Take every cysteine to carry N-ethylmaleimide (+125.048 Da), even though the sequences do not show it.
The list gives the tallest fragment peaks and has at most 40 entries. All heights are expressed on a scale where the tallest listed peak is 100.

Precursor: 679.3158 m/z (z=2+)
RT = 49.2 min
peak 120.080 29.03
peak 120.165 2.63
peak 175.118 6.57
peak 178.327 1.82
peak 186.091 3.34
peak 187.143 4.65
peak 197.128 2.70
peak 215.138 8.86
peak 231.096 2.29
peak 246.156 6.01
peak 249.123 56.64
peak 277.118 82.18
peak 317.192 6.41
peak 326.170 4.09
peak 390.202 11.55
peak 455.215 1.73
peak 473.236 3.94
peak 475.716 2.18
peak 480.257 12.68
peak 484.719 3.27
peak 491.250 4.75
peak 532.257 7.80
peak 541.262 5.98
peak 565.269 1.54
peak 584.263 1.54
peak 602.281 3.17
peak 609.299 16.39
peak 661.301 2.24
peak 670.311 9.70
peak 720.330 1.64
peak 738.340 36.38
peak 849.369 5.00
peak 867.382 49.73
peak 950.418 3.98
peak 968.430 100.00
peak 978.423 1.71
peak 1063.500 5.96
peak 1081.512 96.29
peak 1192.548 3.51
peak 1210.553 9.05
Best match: FELTEEEYAAR
Confidence: 0.99
Not ruled out: none
Chemical formula: C60H88N14O22
Explained intensity: 97%
Neutral mass: 1356.617 Da
Order taken from the database: none
Interpreted peaks:
* 120.080 = imm. F
* 175.118 = y1
* 187.143 = int LT-CO
* 197.128 = int LT-H2O
* 215.138 = int LT
* 231.096 = int TE
* 246.156 = y2
* 249.123 = a2
* 277.118 = b2
* 317.192 = y3
* 390.202 = b3
* 473.236 = b4-H2O
* 475.716 = y8-H2O 2+
* 480.257 = y4
* 484.719 = y8 2+
* 491.250 = b4
* 532.257 = y9-H2O 2+
* 541.262 = y9 2+
* 602.281 = b5-H2O
* 609.299 = y5
* 670.311 = prec-H2O 2+
* 720.330 = y6-H2O
* 738.340 = y6
* 849.369 = y7-H2O
* 867.382 = y7
* 950.418 = y8-H2O
* 968.430 = y8
* 1063.500 = y9-H2O
* 1081.512 = y9
* 1192.548 = y10-H2O
* 1210.553 = y10

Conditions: The study covers Yarrowia lipolytica and Rhodotorula toruloides. Sample details: strain: IFO0880; material: cells; method: label-free data-dependent acquisition, Orbitrap Fusion Lumos. Proteins were proteolysed with trypsin. The technique used to fragment the peptides was HCD.